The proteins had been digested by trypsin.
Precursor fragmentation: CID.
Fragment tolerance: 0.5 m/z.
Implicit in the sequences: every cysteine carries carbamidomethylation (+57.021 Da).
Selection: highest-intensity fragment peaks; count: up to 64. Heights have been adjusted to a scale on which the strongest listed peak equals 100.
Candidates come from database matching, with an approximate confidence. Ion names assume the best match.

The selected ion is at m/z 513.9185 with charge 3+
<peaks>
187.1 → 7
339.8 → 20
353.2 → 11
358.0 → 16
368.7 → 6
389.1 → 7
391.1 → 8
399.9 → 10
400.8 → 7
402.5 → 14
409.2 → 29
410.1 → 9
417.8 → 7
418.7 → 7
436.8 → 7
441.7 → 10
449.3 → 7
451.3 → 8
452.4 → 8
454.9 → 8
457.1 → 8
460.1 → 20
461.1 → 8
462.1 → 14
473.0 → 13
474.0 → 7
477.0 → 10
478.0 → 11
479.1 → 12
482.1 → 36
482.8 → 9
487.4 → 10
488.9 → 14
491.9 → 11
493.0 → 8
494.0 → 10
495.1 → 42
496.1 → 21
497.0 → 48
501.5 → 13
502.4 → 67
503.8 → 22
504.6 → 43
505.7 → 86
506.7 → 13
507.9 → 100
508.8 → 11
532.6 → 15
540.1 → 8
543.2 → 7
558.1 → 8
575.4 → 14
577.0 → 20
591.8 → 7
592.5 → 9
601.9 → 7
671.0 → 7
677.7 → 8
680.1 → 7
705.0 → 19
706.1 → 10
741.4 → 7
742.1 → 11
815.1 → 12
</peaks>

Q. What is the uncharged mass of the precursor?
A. Taking the proton mass 1.00728 off the m/z and then multiplying by 3 gives 1538.734 Da.

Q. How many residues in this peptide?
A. Residues: 14.

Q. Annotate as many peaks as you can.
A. 391.1 [y3+], 462.1 [y4+], 577.0 [y5+], 705.0 [y6+], 353.2 [y6++], 402.5 [y7++], 495.1 [y9++], 543.2 [y10++], 591.8 [y11++], 358.0 [b3+], 454.9 [b4+], 368.7 [b7++], 482.1 [b9++], 575.4 [b11++], 409.2 [b8-H2O++], 507.9 [parent-H2O+++], 706.1 [y6+ iso1]

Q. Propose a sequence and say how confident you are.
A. NKDPPPSVQDATDR (almost certain, 99%)